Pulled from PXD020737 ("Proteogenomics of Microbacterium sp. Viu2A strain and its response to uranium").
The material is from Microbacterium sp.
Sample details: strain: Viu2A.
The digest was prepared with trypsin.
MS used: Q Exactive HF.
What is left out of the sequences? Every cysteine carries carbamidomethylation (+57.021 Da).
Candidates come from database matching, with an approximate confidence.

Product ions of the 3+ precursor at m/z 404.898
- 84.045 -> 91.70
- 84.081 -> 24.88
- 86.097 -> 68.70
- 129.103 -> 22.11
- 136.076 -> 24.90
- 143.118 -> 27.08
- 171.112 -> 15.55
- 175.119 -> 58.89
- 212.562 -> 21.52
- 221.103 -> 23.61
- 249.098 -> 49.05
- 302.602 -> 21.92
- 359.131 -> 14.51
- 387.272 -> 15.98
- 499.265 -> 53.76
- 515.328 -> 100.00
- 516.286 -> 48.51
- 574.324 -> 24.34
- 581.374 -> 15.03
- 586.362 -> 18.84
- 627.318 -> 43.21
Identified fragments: Imm-Q-NH3 (84.045), Imm-L/I (86.097), y1 (175.119), y3 (387.272), b4 (499.265), y5 (515.328), y6 (586.362), b5 (627.318)
Interpretation: RINDQAGALVR (confident)
PTMs: none
Elemental formula: C50H89N19O16
Theoretical neutral mass: 1211.6735 Da
Matched intensity: 58%
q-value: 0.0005
Measured neutral mass: 1211.672 Da
Stretches of unproven order: R1-D4, G7-A8, L9-V10